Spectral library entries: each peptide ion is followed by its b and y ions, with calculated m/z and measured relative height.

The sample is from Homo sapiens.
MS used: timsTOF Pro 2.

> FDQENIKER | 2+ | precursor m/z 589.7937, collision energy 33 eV
- 432.257; 28 (y3)
- 545.341; 100 (y4)
- 659.383; 84 (y5)
- 788.426; 87 (y6)
- 916.485; 85 (y7)
- 1031.512; 64 (y8)

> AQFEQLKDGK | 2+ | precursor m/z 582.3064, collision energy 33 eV
- 204.134; 52 (y2)
- 319.161; 32 (y3)
- 347.171; 23 (b3)
- 447.256; 41 (y4)
- 476.214; 30 (b4)
- 560.340; 100 (y5)
- 604.273; 34 (b5)
- 688.399; 44 (y6)
- 717.357; 37 (b6)
- 817.441; 46 (y7)
- 960.479; 80 (b8)
- 964.510; 62 (y8)
- 1092.568; 36 (y9)

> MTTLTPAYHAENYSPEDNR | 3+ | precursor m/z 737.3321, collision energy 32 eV
- 233.095; 51 (b2)
- 289.162; 35 (y2)
- 447.227; 52 (b4)
- 548.275; 26 (b5)
- 630.284; 25 (y5)
- 666.284; 58 (y11(2+))
- 717.316; 8 (y6)
- 747.340; 4 (b13(2+))
- 747.816; 50 (y12(2+))
- 790.856; 41 (b14(2+))
- 831.861; 100 (y14(2+))
- 882.385; 43 (y15(2+))
- 938.927; 67 (y16(2+))
- 989.451; 36 (y17(2+))
- 994.422; 21 (y8)
- 1039.974; 46 (y18(2+))
- 1565.661; 15 (y13)

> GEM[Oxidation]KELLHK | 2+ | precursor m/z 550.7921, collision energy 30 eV
- 334.107; 60 (b3)
- 397.256; 57 (y3)
- 462.202; 94 (b4)
- 510.340; 61 (y4)
- 591.244; 38 (b5)
- 639.382; 100 (y5)
- 704.328; 83 (b6)
- 767.477; 73 (y6)
- 817.412; 95 (b7)
- 914.513; 68 (y7)
- 954.471; 35 (b8)

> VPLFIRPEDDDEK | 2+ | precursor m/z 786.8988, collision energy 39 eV
- 276.155; 80 (y2)
- 310.213; 72 (b3)
- 391.182; 46 (y3)
- 457.281; 59 (b4)
- 506.209; 55 (y4)
- 570.365; 38 (b5)
- 621.236; 55 (y5)
- 726.466; 50 (b6)
- 847.332; 30 (y7)
- 952.561; 75 (b8)
- 1067.588; 100 (b9)
- 1116.517; 46 (y9)
- 1263.585; 31 (y10)
- 1297.642; 35 (b11)
- 1376.669; 25 (y11)
- 1473.722; 25 (y12)

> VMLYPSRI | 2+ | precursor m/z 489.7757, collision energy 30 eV
- 231.116; 14 (b2)
- 288.203; 18 (y2)
- 344.200; 23 (b3)
- 375.235; 33 (y3)
- 472.288; 85 (y4)
- 507.264; 17 (b4)
- 635.351; 100 (y5)
- 748.435; 96 (y6)
- 879.476; 37 (y7)